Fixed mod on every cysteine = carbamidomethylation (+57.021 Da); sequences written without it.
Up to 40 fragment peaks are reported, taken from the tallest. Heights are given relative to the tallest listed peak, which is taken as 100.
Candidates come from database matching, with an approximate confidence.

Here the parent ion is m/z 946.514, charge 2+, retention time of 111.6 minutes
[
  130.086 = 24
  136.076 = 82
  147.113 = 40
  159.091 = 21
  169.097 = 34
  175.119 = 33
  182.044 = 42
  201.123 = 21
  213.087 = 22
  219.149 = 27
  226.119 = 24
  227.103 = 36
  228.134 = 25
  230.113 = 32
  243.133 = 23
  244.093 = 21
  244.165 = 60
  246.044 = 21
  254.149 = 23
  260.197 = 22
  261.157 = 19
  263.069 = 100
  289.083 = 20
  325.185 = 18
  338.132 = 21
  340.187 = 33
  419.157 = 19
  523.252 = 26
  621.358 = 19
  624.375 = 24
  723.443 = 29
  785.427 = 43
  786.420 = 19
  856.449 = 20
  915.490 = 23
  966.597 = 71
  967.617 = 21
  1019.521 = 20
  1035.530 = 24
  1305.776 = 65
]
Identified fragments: y1-NH3 130.086; y1 147.113; internal-GPA 226.119; internal-GTA 230.113; y2 244.165; internal-VGP 254.149; b2 263.069; internal-VGPA 325.185; internal-PEL 340.187; b4 419.157; b6-CH4SO 523.252; internal-PELPAL 621.358; y10 966.597; y13 1305.776
Ranked matches:
1) DM[Oxidation]VGPAPELPALLGTAVPK - 90%
Molecular formula: C85H142N20O26S
Monoisotopic mass: 1891.0125 Da
Observed mass: 1891.013 Da
Order not fixed by the main ion series: D1-M2, V3-G4, P5-A6, P7-L9, P10-V17

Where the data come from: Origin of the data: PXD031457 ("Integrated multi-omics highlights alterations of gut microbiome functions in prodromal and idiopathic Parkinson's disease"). Experimental condition: organism: human gut metagenome; material: feces. Digestion enzyme: trypsin. The mass spectrometer was Q Exactive HF.